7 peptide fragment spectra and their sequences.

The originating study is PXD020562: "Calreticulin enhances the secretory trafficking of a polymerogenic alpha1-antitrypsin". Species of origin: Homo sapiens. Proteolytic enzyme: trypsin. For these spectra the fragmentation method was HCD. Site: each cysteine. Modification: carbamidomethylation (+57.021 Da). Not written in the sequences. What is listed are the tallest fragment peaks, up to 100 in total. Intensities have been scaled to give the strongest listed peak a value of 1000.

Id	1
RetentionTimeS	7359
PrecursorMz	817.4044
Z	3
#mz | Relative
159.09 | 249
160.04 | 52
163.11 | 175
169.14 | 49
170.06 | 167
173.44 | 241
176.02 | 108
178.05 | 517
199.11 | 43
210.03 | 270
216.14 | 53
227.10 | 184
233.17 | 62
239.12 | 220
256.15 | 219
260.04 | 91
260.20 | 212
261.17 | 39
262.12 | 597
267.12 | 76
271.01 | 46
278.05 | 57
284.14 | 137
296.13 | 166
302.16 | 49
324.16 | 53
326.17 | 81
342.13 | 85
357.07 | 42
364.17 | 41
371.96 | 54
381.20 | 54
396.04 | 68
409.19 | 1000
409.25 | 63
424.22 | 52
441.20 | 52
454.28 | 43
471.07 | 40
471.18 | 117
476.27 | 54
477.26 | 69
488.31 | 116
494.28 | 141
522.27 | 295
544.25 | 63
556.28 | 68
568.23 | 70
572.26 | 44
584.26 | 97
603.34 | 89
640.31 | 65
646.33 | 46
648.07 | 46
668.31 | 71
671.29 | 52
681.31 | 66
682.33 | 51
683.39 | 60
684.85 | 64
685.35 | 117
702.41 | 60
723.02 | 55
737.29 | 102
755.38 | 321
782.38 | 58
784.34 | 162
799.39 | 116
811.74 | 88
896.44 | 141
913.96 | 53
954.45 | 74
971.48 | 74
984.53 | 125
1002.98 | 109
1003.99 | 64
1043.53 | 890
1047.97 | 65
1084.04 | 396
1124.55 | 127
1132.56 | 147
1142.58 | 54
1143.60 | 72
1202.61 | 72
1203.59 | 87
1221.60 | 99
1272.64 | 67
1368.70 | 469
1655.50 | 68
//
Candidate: WPPEDEISKPEVPEDVDLDLK (confidence 99%)
Formula: C110H168N24O39 | Matched intensity: 37% | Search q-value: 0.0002 | Taxon: Homo sapiens | Observed mass: 2449.191 Da
Ion assignments: 159.09 immonium W | 256.15 a2 | 260.20 y2 | 284.14 b2 | 324.16 int. PPE | 326.17 int. PEV | 342.13 int. PED | 381.20 b3 | 441.20 int. VPED | 471.18 int. PEDE | 488.31 y4 | 522.27 y9^2 | 568.23 int. PPEDE | 584.26 int. PEDEI | 603.34 y5 | 671.29 int. PEDEIS | 681.31 int. PPEDEI | 702.41 y6 | 755.38 y20^3 | 811.74 prec-17^3 | 1043.53 y9 | 1084.04 y19^2 | 1132.56 y20^2 | 1368.70 y12

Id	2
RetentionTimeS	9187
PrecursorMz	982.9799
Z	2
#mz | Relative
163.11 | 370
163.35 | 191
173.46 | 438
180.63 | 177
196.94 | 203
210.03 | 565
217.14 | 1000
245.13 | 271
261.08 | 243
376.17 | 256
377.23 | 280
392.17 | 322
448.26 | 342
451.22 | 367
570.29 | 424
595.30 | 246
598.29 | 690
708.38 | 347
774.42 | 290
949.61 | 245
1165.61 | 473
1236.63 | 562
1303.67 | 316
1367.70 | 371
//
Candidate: (-17.03)-QELPFMATENIIM(+15.99)AMVK (confidence 85%)
Formula: C87H141N19O26S3 | Matched intensity: 44% | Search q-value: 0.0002 | Taxon: Homo sapiens | Observed mass: 1963.945 Da
Ion assignments: 376.17 int. PFM | 377.23 y3 | 448.26 y4 | 451.22 b4 | 595.30 y5 | 598.29 b5 | 708.38 y6 | 1165.61 y10 | 1236.63 y11 | 1367.70 y12

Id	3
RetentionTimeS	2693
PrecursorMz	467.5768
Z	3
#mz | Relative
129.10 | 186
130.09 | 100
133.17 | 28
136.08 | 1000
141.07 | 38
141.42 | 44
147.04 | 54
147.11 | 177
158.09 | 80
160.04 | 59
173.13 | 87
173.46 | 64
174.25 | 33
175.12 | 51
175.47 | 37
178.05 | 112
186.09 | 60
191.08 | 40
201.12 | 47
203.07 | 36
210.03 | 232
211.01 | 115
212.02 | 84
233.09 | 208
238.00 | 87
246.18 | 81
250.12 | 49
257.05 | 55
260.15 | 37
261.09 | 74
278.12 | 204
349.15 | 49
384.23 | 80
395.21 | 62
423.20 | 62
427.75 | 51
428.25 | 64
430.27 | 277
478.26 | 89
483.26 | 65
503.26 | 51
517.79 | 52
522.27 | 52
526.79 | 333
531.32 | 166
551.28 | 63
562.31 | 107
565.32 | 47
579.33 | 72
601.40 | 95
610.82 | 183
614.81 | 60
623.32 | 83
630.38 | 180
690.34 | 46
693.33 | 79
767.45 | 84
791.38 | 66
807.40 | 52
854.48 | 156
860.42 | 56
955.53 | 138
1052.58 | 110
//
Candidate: YNAPTSHVTPSVK (confidence 99%)
Formula: C62H97N17O20 | Matched intensity: 64% | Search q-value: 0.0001 | Taxon: Homo sapiens | Observed mass: 1399.709 Da
Ion assignments: 129.10 y1-18 | 130.09 y1-17 | 136.08 immonium Y | 147.11 y1 | 158.09 int. NA-28 | 173.13 int. VT-28 | 186.09 int. NA | 201.12 int. VT | 246.18 y2 | 250.12 a2 | 261.09 b2-17 | 278.12 b2 | 349.15 b3 | 384.23 y7^2 | 427.75 y8^2 | 430.27 y4 | 478.26 y9^2 | 517.79 y10-18^2 | 526.79 y10^2 | 531.32 y5 | 562.31 y11^2 | 610.82 y12-17^2 | 623.32 int. PTSHVT | 630.38 y6 | 767.45 y7 | 854.48 y8 | 955.53 y9 | 1052.58 y10

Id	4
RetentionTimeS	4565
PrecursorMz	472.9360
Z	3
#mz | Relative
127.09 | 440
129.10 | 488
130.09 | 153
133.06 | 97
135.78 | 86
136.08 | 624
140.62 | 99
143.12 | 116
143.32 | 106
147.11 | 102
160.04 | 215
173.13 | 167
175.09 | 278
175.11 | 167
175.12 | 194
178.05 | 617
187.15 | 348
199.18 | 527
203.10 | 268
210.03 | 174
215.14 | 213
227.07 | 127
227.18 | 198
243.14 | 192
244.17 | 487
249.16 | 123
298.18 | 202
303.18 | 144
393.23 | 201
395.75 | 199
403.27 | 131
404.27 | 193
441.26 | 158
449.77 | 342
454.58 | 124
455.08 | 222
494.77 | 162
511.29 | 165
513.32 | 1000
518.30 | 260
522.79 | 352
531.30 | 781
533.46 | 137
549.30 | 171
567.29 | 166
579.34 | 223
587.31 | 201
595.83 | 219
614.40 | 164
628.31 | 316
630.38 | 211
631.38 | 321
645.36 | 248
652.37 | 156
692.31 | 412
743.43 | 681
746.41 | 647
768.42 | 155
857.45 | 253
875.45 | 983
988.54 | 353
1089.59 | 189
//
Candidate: ILTTIEDLDQKK (confidence 99%)
Formula: C62H109N15O22 | Matched intensity: 32% | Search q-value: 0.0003 | Taxon: Homo sapiens | Observed mass: 1415.786 Da
Ion assignments: 129.10 y1-18 | 130.09 y1-17 | 147.11 y1 | 199.18 a2 | 227.18 b2 | 403.27 y3 | 494.77 y8^2 | 518.30 y4 | 587.31 y10-17^2 | 595.83 y10^2 | 631.38 y5 | 652.37 y11^2 | 746.41 y6 | 768.42 b7-18 | 857.45 y7-18 | 875.45 y7 | 988.54 y8 | 1089.59 y9

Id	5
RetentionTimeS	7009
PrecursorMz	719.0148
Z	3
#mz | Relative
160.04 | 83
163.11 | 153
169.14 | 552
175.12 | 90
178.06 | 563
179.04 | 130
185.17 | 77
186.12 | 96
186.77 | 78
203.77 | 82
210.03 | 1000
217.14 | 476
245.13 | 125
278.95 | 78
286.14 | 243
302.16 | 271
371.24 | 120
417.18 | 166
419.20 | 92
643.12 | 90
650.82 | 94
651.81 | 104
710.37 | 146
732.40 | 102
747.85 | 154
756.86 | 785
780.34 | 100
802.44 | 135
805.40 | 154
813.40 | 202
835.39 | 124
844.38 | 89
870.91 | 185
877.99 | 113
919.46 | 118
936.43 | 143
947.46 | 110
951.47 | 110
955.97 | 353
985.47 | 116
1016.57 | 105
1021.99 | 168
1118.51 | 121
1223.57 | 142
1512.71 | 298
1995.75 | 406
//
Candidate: IMGLDLPDGGHLTHGFMTDK (confidence 90%)
Formula: C94H147N25O29S2 | Matched intensity: 42% | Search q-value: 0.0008 | Taxon: Homo sapiens | Observed mass: 2154.023 Da
Ion assignments: 217.14 a2 | 245.13 b2 | 286.14 int. GLD | 302.16 b3 | 417.18 int. MGLD | 650.82 y12^2 | 747.85 y14-18^2 | 756.86 y14^2 | 813.40 y15^2 | 835.39 y7 | 870.91 y16^2 | 936.43 y8 | 947.46 b18^2 | 951.47 b10-18 | 955.97 y18^2 | 1512.71 y14

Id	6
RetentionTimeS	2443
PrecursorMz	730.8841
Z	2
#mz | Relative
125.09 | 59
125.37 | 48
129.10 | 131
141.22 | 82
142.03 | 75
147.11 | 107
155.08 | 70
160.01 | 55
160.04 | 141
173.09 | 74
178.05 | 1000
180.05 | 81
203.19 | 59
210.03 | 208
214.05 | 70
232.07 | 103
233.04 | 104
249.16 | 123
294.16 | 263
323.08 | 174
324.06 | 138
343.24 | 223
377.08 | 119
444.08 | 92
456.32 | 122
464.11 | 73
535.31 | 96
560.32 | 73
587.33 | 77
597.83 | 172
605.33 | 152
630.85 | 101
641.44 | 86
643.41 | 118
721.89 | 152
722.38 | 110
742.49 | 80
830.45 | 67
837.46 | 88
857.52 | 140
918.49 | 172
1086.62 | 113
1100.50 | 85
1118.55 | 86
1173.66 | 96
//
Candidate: EASSTQDTGKLPVK (confidence 99%)
Formula: C61H105N17O24 | Matched intensity: 29% | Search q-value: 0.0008 | Taxon: Homo sapiens | Observed mass: 1459.754 Da
Ion assignments: 129.10 y1-18 | 147.11 y1 | 173.09 a2 | 343.24 y3 | 456.32 y4 | 587.33 y11^2 | 630.85 y12^2 | 641.44 y6 | 721.89 prec-18^2 | 722.38 prec-17^2 | 742.49 y7 | 857.52 y8 | 1086.62 y10 | 1118.55 b11 | 1173.66 y11

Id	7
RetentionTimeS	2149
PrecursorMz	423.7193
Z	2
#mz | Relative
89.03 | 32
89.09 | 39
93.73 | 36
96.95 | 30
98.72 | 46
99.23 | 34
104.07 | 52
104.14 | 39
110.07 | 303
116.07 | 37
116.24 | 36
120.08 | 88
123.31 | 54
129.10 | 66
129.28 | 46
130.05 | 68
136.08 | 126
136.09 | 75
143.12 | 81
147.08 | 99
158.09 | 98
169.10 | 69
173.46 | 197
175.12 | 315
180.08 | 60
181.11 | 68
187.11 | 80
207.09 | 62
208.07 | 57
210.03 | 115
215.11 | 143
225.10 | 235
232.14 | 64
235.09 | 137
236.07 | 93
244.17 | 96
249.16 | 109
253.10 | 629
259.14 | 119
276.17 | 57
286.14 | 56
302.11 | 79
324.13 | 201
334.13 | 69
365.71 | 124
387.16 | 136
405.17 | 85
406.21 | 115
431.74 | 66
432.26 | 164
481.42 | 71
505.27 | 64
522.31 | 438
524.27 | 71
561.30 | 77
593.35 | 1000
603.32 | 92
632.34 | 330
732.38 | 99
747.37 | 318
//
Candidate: VDAETVGR (confidence 95%)
Formula: C34H59N11O14 | Matched intensity: 21% | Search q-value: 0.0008 | Taxon: Homo sapiens | Observed mass: 845.424 Da
Ion assignments: 158.09 y1-17 | 175.12 y1 | 187.11 a2 | 215.11 b2 | 232.14 y2 | 286.14 b3 | 432.26 y4 | 561.30 y5 | 632.34 y6 | 747.37 y7